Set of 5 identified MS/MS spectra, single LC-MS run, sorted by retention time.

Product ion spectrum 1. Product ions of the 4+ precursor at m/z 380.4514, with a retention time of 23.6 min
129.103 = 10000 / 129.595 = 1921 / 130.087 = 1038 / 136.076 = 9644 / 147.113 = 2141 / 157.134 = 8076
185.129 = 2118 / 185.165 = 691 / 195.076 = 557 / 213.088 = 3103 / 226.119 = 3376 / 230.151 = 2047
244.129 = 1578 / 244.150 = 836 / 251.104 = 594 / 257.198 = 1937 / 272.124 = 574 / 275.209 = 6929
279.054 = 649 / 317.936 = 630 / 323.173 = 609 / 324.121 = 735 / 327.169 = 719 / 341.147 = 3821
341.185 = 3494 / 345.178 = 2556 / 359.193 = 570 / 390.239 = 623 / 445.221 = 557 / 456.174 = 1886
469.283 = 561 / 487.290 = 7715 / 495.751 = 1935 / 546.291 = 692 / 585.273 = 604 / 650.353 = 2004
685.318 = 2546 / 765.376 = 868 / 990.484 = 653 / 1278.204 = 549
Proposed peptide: ALTKDPQDYPDKK
Posterior probability: 0.99
Identified fragments: y1-H2O (129.103), y2-NH3^2+ (129.595), y1-NH3 (130.087), imm(Y) (136.076), y1 (147.113), a2 (157.134), b2 (185.129), internal DP (213.088), internal PQ (226.119), internal TK (230.151), internal KD (244.129), y4^2+ (244.150), y2-H2O (257.198), y2 (275.209), internal TKD-H2O (327.169), internal DPQ (341.147), internal KDP (341.185), internal TKD (345.178), y3 (390.239), internal DPQD (456.174), y4-H2O (469.283), y4 (487.290), y8^2+ (495.751), y5 (650.353), y6 (765.376), y8 (990.484)

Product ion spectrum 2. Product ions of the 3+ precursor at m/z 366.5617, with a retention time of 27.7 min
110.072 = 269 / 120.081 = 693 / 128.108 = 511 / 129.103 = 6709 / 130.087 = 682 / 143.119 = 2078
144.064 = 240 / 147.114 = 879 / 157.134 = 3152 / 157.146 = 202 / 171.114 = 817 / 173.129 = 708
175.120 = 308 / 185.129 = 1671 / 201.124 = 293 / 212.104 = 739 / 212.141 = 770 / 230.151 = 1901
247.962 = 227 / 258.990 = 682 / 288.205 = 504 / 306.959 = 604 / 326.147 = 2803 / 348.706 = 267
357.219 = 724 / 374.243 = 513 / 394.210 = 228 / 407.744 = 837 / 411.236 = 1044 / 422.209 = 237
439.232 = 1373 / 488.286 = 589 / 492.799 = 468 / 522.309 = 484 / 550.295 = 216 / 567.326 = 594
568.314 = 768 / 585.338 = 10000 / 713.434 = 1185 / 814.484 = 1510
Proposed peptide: LAVTKPNNIK
Posterior probability: 0.99
Identified fragments: y1-H2O (129.103), y1-NH3 (130.087), internal AV-CO (143.119), y1 (147.114), a2 (157.134), internal AV (171.114), internal VT-CO (173.129), b2 (185.129), internal VT (201.124), internal PN (212.104), internal TK-H2O (212.141), internal TK (230.151), internal PNN (326.147), y6-NH3^2+ (348.706), y6^2+ (357.219), y3 (374.243), y7^2+ (407.744), b8-NH3^2+ (411.236), internal PNNI (439.232), y4 (488.286), y9^2+ (492.799), y5-NH3 (568.314), y5 (585.338), y6 (713.434), y7 (814.484)

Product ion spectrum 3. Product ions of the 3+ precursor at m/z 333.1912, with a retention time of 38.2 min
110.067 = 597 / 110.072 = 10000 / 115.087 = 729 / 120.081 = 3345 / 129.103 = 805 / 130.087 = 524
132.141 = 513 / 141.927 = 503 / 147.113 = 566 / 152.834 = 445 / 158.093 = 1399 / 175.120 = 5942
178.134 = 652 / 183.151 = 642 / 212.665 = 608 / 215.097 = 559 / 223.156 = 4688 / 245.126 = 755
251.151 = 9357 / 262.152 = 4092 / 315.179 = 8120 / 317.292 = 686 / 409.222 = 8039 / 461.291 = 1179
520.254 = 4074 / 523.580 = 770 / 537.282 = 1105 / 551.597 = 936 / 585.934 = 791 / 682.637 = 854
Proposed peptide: HLPLQFSR
Posterior probability: 0.99
Identified fragments: imm(H) (110.072), imm(F) (120.081), y1-NH3 (158.093), y1 (175.120), a2 (223.156), y2-NH3 (245.126), b2 (251.151), y2 (262.152), y3 (409.222), b4 (461.291), y4-NH3 (520.254), y4 (537.282)

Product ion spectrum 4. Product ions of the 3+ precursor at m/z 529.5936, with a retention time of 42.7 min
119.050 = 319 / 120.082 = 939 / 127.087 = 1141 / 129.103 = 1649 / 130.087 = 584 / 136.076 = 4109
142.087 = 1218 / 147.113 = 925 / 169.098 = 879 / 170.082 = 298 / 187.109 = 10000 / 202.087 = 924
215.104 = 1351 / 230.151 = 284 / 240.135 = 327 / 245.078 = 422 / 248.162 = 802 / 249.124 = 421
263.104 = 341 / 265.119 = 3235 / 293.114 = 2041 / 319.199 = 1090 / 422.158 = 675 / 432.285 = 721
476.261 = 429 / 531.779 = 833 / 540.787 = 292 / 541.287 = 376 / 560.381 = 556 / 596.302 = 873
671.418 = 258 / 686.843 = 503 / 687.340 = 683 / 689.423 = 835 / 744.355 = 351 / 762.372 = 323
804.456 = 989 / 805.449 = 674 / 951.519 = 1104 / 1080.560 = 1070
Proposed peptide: DVYEEFDEKIATK
Posterior probability: 0.99
Identified fragments: imm(F) (120.082), y1-H2O (129.103), y1-NH3 (130.087), imm(Y) (136.076), y1 (147.113), a2 (187.109), b2 (215.104), y2-H2O (230.151), internal DE (245.078), y2 (248.162), internal FD (263.104), internal YE-CO (265.119), internal YE (293.114), y3 (319.199), internal YEE (422.158), y4 (432.285), y8^2+ (476.261), y9-H2O^2+ (531.779), y9^2+ (540.787), y9^2+ isotope (541.287), y5 (560.381), y10-H2O^2+ (596.302), y6-H2O (671.418), y11^2+ (686.843), y11^2+ isotope (687.340), y6 (689.423), y7 (804.456), y8 (951.519), y9 (1080.560)

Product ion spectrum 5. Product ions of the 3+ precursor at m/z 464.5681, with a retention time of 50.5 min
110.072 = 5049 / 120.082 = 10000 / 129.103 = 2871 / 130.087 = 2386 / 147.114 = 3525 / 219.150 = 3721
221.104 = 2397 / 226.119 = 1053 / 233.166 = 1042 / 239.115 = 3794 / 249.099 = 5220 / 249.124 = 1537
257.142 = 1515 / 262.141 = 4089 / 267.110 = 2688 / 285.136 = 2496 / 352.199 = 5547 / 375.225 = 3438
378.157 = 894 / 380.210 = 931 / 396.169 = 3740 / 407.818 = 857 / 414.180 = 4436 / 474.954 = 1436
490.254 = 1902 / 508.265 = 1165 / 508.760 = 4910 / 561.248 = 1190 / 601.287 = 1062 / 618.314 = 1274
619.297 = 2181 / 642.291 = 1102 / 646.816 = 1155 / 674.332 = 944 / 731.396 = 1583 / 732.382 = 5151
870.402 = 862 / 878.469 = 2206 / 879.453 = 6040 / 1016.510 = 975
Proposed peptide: VFEHFLEN(+0.98)LDK
Posterior probability: 0.99
Identified fragments: imm(H) (110.072), imm(F) (120.082), y1-H2O (129.103), y1-NH3 (130.087), y1 (147.114), a2 (219.150), internal EH-CO (239.115), internal EH-H2O (249.099), internal HF-CO (257.142), y2 (262.141), internal EH (267.110), internal HF (285.136), y3 (375.225), internal FEH-H2O (396.169), internal FEH (414.180), y4 (490.254), y8^2+ (508.760), internal FEHF (561.248), y5-H2O (601.287), y5 (619.297), y10^2+ (646.816), y6 (732.382), y7 (879.453), y8 (1016.510)

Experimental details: The sample was taken from Homo sapiens. Digestion enzyme: trypsin. Fragmented using HCD.